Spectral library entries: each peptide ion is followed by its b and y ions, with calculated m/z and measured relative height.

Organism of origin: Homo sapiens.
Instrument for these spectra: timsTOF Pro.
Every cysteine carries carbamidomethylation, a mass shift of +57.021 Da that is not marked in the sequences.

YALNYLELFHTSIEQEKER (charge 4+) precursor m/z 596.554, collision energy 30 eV
235.1077 | 76 "b2"
304.1616 | 30 "y2"
348.1918 | 79 "b3"
432.2565 | 61 "y3"
462.2347 | 24 "b4"
560.2856 | 39 "y9^2+"
561.2991 | 78 "y4"
628.8151 | 78 "y10^2+"
689.3577 | 46 "y5"
702.3493 | 70 "y11^2+"
758.8914 | 75 "y12^2+"
818.4003 | 7 "y6"
823.4127 | 65 "y13^2+"
879.9547 | 100 "y14^2+"
931.4843 | 22 "y7"
961.4863 | 91 "y15^2+"
1018.5078 | 40 "y16^2+"
1018.5164 | 50 "y8"
1119.5641 | 89 "y9"
1256.6229 | 32 "y10"
1403.6914 | 15 "y11"

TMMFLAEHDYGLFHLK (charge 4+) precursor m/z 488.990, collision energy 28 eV
397.2558 | 58 "y3"
481.2172 | 100 "b8^2+"
511.2043 | 51 "b4"
565.2931 | 85 "y9^2+"
665.3329 | 70 "y11^2+"
714.4297 | 58 "y6"
778.8492 | 10 "b13^2+"
795.4092 | 88 "y13^2+"
1129.5789 | 52 "y9"
1258.6215 | 72 "y10"

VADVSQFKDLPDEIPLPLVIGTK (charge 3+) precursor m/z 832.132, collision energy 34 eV
286.1397 | 36 "b3"
305.1819 | 40 "y3"
364.2393 | 41 "y7^2+"
385.2082 | 34 "b4"
418.2660 | 16 "y4"
469.3077 | 99 "y9^2+"
517.3344 | 22 "y5"
525.8497 | 38 "y10^2+"
600.2988 | 33 "b6"
696.4109 | 50 "y13^2+"
722.8514 | 74 "b13^2+"
727.4713 | 79 "y7"
747.3672 | 44 "b7"
779.3934 | 58 "b14^2+"
827.9198 | 34 "b15^2+"
840.5553 | 36 "y8"
875.4622 | 38 "b8"
937.6081 | 100 "y9"
990.4891 | 34 "b9"
1050.6921 | 44 "y10"
1055.5934 | 45 "y19^2+"
1103.5731 | 27 "b10"
1105.1276 | 34 "y20^2+"
1179.7347 | 6 "y11"
1294.7617 | 11 "y12"
1444.6954 | 23 "b13"

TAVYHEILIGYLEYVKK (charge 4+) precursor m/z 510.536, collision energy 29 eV
351.1663 | 74 "b6^2+"
374.2762 | 91 "y3"
537.3395 | 52 "y4"
572.2827 | 18 "b5"
666.3821 | 82 "y5"
701.3253 | 100 "b6"
779.4662 | 58 "y6"
814.4094 | 58 "b7"
927.4935 | 50 "b8"
999.5510 | 63 "y8"
1338.8031 | 39 "y11"

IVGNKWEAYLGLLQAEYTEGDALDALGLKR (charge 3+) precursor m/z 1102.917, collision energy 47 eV
384.2242 | 49 "b4"
473.3195 | 8 "y4"
512.3191 | 62 "b5"
531.2744 | 50 "b9^2+"
586.4035 | 59 "y5"
616.3271 | 85 "b11^2+"
657.4406 | 97 "y6"
672.8691 | 71 "b12^2+"
698.3984 | 58 "b6"
729.4112 | 49 "b13^2+"
761.3990 | 64 "y14^2+"
772.4676 | 77 "y7"
827.4410 | 35 "b7"
828.9590 | 100 "b15^2+"
861.4388 | 57 "y16^2+"
885.5516 | 53 "y8"
898.4781 | 47 "b8"
925.4681 | 61 "y17^2+"
956.5887 | 60 "y9"
982.0102 | 79 "y18^2+"
1061.5415 | 70 "b9"
1067.0630 | 9 "y20^2+"
1128.6372 | 48 "y11"
1174.6255 | 37 "b10"
1231.6470 | 18 "b11"
1257.6797 | 8 "y12"
1358.7274 | 8 "y13"

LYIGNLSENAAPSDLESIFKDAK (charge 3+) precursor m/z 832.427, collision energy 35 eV
277.1547 | 50 "b2"
390.2387 | 97 "b3"
525.7951 | 90 "y9^2+"
583.3086 | 83 "y10^2+"
608.3402 | 65 "y5"
674.3872 | 67 "b6"
675.3510 | 46 "y12^2+"
710.8696 | 100 "y13^2+"
911.4469 | 80 "y17^2+"
1053.5211 | 65 "y20^2+"
1075.5419 | 37 "b10"